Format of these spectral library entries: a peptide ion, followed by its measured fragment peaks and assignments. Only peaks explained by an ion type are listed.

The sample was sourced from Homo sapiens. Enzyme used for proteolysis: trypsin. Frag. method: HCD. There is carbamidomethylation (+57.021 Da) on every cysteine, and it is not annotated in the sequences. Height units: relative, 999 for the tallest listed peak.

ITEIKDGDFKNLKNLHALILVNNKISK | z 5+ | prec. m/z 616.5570
129.102 <868> (y1-H2O)
187.143 <998> (a2)
197.127 <305> (y5+++)
215.138 <775> (b2)
234.144 <342> (y2)
326.170 <310> (b3-H2O)
344.180 <303> (b3)
347.227 <329> (y3)
383.206 <288> (b10+++)
589.363 <259> (y5)
593.940 <500> (y26^5)
594.140 <472> (y26^5 iso1)
606.883 <277> (y11++)
613.158 <243> (p-NH3^5)
613.353 <519> (p-NH3^5 iso1)
613.557 <382> (p-NH3^5 iso2)
644.724 <353> (y17+++)
646.682 <447> (b17+++)
684.380 <620> (b18+++)
703.406 <999> (y6)
722.072 <613> (b19+++)
802.473 <643> (y7)
872.432 <691> (b8)
915.565 <592> (y8)
1028.642 <399> (y9)
Est. probability: 0.99

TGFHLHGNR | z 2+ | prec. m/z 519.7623
110.071 <353> (immonium H)
120.081 <239> (immonium F)
131.082 <21> (a2)
159.076 <49> (b2)
175.118 <128> (y1)
195.088 <21> (internal HG)
223.155 <77> (internal HL-CO)
242.124 <17> (y4++)
251.149 <159> (internal HL)
257.139 <46> (internal FH-CO)
272.134 <20> (y2-NH3)
285.134 <92> (internal FH)
288.134 <27> (b3-H2O)
289.161 <33> (y2)
298.667 <23> (y5++)
329.157 <28> (y3-NH3)
342.154 <41> (internal GFH)
346.182 <351> (y3)
358.685 <23> (y6-NH3++)
367.195 <513> (y6++)
398.220 <34> (internal FHL)
415.208 <205> (a4)
425.192 <29> (b4-H2O)
440.729 <161> (y7++)
443.202 <286> (b4)
455.239 <19> (internal GFHL)
465.230 <21> (y4-H2O)
466.214 <67> (y4-NH3)
469.240 <175> (y8++)
483.241 <999> (y4)
510.759 <129> (p-H2O++)
511.256 <150> (p-NH3++)
528.291 <141> (a5)
538.278 <21> (b5-H2O)
556.286 <185> (b5)
579.297 <34> (y5-NH3)
596.324 <710> (y5)
665.347 <44> (a6)
675.331 <24> (b6-H2O)
693.346 <50> (b6)
716.355 <27> (y6-NH3)
733.383 <289> (y6)
864.408 <21> (b8)
880.449 <41> (y7)
Est. probability: 0.99

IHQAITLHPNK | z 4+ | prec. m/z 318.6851
110.071 <819> (immonium H)
129.102 <190> (y1-H2O)
130.086 <91> (y1-NH3)
147.112 <96> (y1)
179.607 <51> (y3++)
187.143 <854> (internal IT-CO)
212.102 <179> (internal PN)
215.138 <123> (internal IT)
223.154 <77> (a2)
235.118 <208> (internal HP)
244.128 <76> (y2-NH3)
248.136 <299> (y4++)
251.149 <903> (b2)
261.154 <252> (y2)
266.123 <132> (internal HQ)
304.678 <86> (y5++)
334.186 <107> (internal TLH-H2O)
337.159 <107> (internal HQA)
340.196 <74> (y3-H2O)
341.178 <119> (y3-NH3)
346.196 <49> (y6-H2O++)
349.161 <54> (internal HPN)
352.196 <310> (internal TLH)
355.201 <327> (y6++)
358.207 <999> (y3)
361.198 <58> (b3-H2O)
362.180 <83> (b3-NH3)
379.207 <744> (b3)
386.884 <56> (y10+++)
422.249 <70> (a4)
433.217 <127> (b4-NH3)
450.243 <650> (b4)
477.255 <397> (y4-H2O)
495.265 <378> (y4)
608.347 <75> (y5)
646.367 <46> (b6-H2O)
709.394 <118> (y6)
Est. probability: 0.99